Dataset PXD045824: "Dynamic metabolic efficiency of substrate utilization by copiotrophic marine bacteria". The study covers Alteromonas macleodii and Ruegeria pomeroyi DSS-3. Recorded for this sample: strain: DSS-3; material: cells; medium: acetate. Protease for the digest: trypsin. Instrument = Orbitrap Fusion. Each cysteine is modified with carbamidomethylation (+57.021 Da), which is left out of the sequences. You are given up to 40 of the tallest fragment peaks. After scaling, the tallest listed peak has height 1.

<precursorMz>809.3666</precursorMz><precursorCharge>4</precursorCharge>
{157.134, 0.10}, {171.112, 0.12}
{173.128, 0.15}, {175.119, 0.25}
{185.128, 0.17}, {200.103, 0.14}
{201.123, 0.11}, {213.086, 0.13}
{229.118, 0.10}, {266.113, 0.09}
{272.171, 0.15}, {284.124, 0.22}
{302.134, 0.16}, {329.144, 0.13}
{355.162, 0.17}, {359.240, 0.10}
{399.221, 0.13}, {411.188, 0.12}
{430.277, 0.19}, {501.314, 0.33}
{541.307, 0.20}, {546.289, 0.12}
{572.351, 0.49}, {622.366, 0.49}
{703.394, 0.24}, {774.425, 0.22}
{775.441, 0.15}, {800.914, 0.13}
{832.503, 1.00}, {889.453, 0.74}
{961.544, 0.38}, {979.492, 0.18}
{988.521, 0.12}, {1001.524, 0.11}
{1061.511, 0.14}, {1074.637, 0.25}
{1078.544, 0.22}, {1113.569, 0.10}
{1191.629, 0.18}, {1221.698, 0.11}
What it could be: {"ETAAQMDGDAFAHQVDVSDGNSVDAMAAAALR": 0.90}
Calculated monoisotopic mass: 3233.4354 Da | Bond coverage: 10 of 31 | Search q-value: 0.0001 | Protein: Oxidoreductase, short chain dehydrogenase/reductase family (SPO0128, Q5LWS2) | Stretches of unproven order: E1-A3, A4-S22, A30-L31
Assignments:
175.119 y1+
213.086 b2-H2O+
284.124 b3-H2O+
302.134 b3+
355.162 b4-H2O+
359.240 y3+
430.277 y4+
501.314 y5+
572.351 y6+
703.394 y7+
774.425 y8+
889.453 y9+
988.521 y10+